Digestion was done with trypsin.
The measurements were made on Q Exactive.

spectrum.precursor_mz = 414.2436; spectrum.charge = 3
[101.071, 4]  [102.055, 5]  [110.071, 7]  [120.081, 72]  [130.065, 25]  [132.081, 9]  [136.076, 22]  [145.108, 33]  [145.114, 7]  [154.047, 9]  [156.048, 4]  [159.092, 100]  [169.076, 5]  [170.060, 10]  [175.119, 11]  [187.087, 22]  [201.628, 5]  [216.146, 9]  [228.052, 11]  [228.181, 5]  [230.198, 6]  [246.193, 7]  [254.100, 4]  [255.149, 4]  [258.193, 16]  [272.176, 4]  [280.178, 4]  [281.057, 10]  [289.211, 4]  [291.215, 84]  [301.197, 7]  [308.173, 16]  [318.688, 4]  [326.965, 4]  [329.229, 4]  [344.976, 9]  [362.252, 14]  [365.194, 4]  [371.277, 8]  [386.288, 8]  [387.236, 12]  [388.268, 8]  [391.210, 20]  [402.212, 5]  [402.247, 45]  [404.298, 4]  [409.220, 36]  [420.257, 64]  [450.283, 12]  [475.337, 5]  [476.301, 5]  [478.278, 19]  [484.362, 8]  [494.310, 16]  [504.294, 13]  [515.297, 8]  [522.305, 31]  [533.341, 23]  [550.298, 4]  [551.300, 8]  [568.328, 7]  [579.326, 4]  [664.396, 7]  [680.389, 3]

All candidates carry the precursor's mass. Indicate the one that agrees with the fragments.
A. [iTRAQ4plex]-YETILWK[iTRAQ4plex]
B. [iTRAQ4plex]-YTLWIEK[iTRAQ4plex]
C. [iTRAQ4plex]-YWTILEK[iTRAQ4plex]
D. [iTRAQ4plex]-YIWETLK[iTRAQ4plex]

Final answer: B, [iTRAQ4plex]-YTLWIEK[iTRAQ4plex]. Matched fragment ions of the b and y series: 2 for A, 6 for B, 4 for C and 3 for D.

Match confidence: 95%
Peaks accounted for: 291.215 is y1; 420.257 is y2; 533.341 is y3; 308.173 is b1; 409.220 is b2; 522.305 is b3; 402.247 is y2-H2O; 201.628 is y2-H2O++; 391.210 is b2-H2O; 504.294 is b3-H2O; 280.178 is a1; 494.310 is a3; 102.055 is imm. E; 136.076 is imm. Y; 159.092 is imm. W; 145.108 is intact tag